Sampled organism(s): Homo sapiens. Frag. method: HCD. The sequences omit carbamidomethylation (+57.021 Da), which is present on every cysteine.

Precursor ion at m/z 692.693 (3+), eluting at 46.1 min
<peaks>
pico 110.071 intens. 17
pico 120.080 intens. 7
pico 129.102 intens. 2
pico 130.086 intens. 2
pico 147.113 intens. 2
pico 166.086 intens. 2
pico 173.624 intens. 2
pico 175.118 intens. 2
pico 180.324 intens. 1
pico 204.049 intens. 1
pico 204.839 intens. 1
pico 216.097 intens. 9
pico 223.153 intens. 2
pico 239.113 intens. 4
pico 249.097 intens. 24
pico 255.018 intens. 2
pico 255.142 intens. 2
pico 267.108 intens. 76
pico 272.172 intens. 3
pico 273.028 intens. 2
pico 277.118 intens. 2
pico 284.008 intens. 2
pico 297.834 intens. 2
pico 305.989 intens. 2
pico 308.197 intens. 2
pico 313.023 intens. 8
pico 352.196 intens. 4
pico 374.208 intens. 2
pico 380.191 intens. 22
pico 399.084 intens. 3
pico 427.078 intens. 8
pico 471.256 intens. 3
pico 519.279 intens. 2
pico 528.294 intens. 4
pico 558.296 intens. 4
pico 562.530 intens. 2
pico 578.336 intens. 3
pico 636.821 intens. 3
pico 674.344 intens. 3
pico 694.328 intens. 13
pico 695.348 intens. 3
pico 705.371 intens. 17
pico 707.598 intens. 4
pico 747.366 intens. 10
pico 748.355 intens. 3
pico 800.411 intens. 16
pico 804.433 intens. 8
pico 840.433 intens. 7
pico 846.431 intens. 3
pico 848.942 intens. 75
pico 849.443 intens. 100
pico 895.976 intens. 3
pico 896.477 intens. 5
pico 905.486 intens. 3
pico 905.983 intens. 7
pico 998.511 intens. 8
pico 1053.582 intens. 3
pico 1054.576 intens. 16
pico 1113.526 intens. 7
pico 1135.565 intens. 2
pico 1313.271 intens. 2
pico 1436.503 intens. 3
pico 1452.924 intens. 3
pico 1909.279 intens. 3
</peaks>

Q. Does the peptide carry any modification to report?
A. Yes. Reportable: acetylation on the N-terminus.

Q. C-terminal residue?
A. The residue is arginine (R).

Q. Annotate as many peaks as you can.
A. H immonium 110.071, F immonium 120.080, y1 175.118, int SQ 216.097, a2 239.113, b2-H2O 249.097, y2-NH3 255.142, b2 267.108, y2 272.172, int LPP 308.197, a3 352.196, int PLY 374.208, b3 380.191, y8^2 471.256, y5 558.296, b11^2 636.821, y12^2 695.348, y6 705.371, y14^2 800.411, y7 804.433, y15-NH3^2 840.433, y15^2 848.942, y15^2+i 849.443, y16-H2O^2 896.477, y16^2 905.486, y9 998.511, y10 1113.526, b10 1135.565

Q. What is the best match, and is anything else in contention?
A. [+42.0106]-SHLPPLYLDGHVFASQPR, 0.99

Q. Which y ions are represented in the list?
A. y1, y2, y5, y6, y7, y8, y9, y10, y12, y14, y15 and y16.

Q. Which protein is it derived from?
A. Protein PRRC2B (PRRC2B, Q5JSZ5), residues 1921 to 1938.

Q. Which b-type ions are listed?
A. b2, b3, b10 and b11.